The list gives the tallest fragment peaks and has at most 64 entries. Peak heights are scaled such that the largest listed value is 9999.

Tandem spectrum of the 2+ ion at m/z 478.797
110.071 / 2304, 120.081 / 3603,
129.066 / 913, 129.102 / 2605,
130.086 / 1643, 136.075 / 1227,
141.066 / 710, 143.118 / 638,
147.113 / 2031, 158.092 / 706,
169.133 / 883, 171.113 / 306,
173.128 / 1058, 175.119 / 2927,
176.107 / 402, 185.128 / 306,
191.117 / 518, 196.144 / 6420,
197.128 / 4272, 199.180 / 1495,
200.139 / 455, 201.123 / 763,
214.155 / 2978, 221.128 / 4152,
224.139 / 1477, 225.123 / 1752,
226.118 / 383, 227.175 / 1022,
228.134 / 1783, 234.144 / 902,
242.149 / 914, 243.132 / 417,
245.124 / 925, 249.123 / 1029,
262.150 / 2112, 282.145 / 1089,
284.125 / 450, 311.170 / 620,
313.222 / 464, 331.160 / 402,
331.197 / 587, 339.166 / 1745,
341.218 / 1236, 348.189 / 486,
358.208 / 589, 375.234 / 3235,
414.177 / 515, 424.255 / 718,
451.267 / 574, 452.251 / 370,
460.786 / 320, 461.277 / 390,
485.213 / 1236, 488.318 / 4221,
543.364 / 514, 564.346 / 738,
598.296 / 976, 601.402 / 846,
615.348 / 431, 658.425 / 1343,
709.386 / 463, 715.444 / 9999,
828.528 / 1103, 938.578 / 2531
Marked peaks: y7 at 715.44, y4 at 488.32, y3 at 375.23, a2 at 214.16, y1 at 175.12, y2 at 262.15, internal-LGG at 228.13, b2-NH3 at 225.12, b4-NH3 at 339.17, internal-LL-CO at 199.18, b2-H2O at 224.14, y6 at 658.43, internal-LGGL at 341.22, y8 at 828.53, b3-NH3 at 282.15, internal-LS-CO at 173.13, internal-LL at 227.18, y2-NH3 at 245.12, b2 at 242.15, y5 at 601.40, internal-LS at 201.12, b6-H2O at 564.35, y1-NH3 at 158.09, internal-LG-CO at 143.12, y3-NH3 at 358.21, b5-H2O at 451.27, b5-NH3 at 452.25, internal-LG at 171.11
Top hit: QLGGLLLSR
Match probability: 99%
Modifications: none
Elemental formula: C42H77N13O12
Calculated mass: 955.5815 Da
Backbone bonds with an ion: 8 of 8
Observed mass: 955.579 Da

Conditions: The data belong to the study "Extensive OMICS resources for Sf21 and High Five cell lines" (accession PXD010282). Species in the dataset: Spodoptera frugiperda and Trichoplusia ni. Recorded for this sample: strain: Sf21; material: cells; extract: tryptic peptides, high pH reversed-phase prefractionated; method: MaxQuant Andromeda peak list, HCD FTMS. The digestion used trypsin. Fragments with a clear isotope pattern were recalculated as singly charged ions.